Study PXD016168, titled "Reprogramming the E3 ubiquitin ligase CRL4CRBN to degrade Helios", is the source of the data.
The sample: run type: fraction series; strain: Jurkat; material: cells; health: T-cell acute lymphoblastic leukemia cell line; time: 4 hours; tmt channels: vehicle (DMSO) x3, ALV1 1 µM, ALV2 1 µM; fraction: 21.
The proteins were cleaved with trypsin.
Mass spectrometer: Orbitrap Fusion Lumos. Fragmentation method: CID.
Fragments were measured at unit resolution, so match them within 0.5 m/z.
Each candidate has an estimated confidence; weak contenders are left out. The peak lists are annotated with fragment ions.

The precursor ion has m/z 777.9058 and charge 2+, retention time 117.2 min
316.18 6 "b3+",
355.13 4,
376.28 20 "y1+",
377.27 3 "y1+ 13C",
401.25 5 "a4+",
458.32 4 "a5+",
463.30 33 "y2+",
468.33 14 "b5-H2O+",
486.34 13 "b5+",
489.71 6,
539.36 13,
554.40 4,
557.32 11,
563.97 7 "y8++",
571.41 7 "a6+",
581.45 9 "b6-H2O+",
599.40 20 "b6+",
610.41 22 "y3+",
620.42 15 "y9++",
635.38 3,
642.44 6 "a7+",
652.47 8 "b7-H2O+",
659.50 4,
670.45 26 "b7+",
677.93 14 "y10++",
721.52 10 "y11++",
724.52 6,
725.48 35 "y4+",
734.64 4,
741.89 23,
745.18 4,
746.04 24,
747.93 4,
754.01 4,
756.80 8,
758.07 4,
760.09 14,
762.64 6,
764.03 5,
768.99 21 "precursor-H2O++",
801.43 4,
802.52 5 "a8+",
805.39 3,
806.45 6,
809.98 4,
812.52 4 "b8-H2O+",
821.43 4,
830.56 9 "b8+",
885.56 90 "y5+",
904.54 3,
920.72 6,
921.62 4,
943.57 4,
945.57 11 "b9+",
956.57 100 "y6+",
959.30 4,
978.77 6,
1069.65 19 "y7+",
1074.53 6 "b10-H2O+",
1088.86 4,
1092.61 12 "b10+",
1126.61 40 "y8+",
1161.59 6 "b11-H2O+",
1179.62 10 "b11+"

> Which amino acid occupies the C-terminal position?
K, that is, lysine.

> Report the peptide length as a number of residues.
12 amino acid residues.

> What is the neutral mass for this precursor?
Neutral mass: 1553.797 Da; formula: (m/z − 1.00728) × 2.

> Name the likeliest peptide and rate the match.
ISDLGLAC[+57.0215]DFSK[+229.1629] (0.99)

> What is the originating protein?
Beta-adrenergic receptor kinase 1 (GRK2, P25098), residues 333 to 344 (other genes whose proteins hold it: 1).

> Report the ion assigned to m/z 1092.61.
The peak at m/z 1092.61 is assigned to b10+, which represents the first 10 residues (ISDLGLACDF), charge 1+.

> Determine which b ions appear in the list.
b3, b5, b6, b7, b8, b9, b10 and b11.

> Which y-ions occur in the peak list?
y1, y2, y3, y4, y5, y6, y7, y8, y9, y10 and y11.